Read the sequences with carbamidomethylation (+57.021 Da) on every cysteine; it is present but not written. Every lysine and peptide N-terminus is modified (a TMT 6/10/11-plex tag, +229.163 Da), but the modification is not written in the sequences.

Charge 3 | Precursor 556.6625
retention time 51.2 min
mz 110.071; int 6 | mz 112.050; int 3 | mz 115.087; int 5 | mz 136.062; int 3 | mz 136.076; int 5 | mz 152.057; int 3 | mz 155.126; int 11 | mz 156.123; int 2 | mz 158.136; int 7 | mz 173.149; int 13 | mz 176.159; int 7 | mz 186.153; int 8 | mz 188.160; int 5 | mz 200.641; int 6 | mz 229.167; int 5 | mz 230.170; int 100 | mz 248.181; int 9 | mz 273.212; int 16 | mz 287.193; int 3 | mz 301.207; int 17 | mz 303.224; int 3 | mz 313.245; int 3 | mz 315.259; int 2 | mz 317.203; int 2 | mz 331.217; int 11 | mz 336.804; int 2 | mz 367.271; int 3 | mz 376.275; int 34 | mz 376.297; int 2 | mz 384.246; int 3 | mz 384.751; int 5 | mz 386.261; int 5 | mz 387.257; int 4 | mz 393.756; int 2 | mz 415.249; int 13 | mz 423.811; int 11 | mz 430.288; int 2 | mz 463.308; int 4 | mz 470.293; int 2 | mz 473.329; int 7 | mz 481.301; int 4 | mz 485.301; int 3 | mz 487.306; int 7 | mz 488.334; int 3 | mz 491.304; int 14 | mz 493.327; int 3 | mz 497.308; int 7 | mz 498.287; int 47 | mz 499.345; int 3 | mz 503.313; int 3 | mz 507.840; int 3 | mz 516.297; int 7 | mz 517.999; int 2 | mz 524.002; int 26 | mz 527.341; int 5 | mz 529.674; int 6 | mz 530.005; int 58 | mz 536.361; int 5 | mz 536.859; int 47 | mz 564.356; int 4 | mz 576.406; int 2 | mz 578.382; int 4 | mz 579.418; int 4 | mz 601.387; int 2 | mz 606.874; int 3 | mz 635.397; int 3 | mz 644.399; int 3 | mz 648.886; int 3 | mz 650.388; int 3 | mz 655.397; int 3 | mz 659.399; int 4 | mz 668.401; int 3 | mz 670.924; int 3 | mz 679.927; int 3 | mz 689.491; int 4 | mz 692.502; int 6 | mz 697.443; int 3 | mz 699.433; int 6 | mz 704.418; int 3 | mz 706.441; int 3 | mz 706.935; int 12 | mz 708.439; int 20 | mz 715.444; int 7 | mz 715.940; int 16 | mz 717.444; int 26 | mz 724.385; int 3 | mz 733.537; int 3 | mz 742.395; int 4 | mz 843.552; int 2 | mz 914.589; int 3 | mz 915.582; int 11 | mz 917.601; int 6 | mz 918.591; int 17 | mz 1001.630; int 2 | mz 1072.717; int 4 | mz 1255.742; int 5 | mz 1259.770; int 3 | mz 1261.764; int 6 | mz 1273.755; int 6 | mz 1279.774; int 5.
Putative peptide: ANT[Phospho]PELKK
Probability: 0.99
Modified residues: phosphorylation on T3; Calculated mass: 1666.9628 Da; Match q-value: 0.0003; Source protein: Protein ECT2 (ECT2, Q9H8V3); Species: Homo sapiens; Neutral mass: 1666.966 Da; Order not fixed by the main ion series: none
Assigned peaks: y(1) = 376.275, y(2) = 733.537, y(2) 2+ = 367.271, y(3) 2+ = 423.811, y(4) 2+ = 488.334, y(5) = 1072.717, y(5) 2+ = 536.859, b(1) = 301.207, b(2) = 415.249, y(6)-H3PO4 2+ = 578.382, y(7)-H3PO4 2+ = 635.397, b(3)-H3PO4 = 498.287, b(5)-H3PO4 = 724.385, a(1) = 273.212, a(2) = 387.257, precursor-H3PO4 3+ = 524.002, int. PELK = 697.443, intact tag = 230.170

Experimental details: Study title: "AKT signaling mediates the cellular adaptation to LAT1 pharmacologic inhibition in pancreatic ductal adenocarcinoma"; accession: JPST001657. The sample derives from Homo sapiens. Proteolysis was carried out with trypsin. Mass spectrometer used: Q Exactive.